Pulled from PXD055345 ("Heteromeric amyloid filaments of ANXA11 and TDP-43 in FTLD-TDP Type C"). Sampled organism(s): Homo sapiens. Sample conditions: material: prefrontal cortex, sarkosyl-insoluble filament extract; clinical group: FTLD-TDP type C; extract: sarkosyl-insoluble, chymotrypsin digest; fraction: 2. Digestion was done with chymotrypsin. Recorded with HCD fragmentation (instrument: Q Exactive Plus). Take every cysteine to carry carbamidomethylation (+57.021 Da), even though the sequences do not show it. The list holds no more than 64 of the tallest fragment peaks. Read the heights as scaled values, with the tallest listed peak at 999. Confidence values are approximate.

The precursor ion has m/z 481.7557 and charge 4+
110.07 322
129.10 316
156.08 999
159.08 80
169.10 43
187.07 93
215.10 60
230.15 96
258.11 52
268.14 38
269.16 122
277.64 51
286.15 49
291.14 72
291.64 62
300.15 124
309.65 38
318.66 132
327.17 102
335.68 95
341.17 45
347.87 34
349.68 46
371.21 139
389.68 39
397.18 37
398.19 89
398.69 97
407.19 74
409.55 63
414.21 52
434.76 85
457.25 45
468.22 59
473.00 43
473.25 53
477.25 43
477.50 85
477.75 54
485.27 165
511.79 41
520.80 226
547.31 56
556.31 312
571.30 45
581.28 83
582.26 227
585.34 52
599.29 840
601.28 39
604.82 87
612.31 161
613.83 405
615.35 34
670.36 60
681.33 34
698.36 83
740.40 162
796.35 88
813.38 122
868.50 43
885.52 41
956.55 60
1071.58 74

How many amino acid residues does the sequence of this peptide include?
Length: 18 residues.

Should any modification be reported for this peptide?
The answer is no.

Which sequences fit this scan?
QREANVDAATKKGNTALH (prob. 0.99)

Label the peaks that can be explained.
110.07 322 imm. H
129.10 316 ?
156.08 999 y1+
159.08 80 internal DA-CO
169.10 43 ?
187.07 93 internal DA
215.10 60 internal VD
230.15 96 internal TK
258.11 52 internal DAA
268.14 38 b2-NH3+
269.16 122 y2+
277.64 51 ?
286.15 49 internal RE
291.14 72 b5-H2O++
291.64 62 b5-NH3++
300.15 124 b5++
309.65 38 ?
318.66 132 ?
327.17 102 ?
335.68 95 ?
341.17 45 b6-NH3++
347.87 34 ?
349.68 46 b6++
371.21 139 y11+++
389.68 39 ?
397.18 37 b3-NH3+
398.19 89 b7-H2O++
398.69 97 b7-NH3++
407.19 74 b7++
409.55 63 y12+++
414.21 52 b3+
434.76 85 y8++
457.25 45 b13+++
468.22 59 b4-NH3+
473.00 43 ?
473.25 53 ?
477.25 43 prec-H2O++++
477.50 85 prec-NH3++++
477.75 54 prec-NH3++++ M+1
485.27 165 ?
511.79 41 y10-H2O++
520.80 226 y10++
547.31 56 y11-H2O++
556.31 312 y11++
571.30 45 a5+
581.28 83 b5-H2O+
582.26 227 b5-NH3+
585.34 52 ?
599.29 840 b5+
601.28 39 ?
604.82 87 y12-H2O++
612.31 161 y6+
613.83 405 y12++
615.35 34 ?
670.36 60 a6+
681.33 34 b6-NH3+
698.36 83 b6+
740.40 162 y7+
796.35 88 b7-NH3+
813.38 122 b7+
868.50 43 y8+
885.52 41 ?
956.55 60 ?
1071.58 74 ?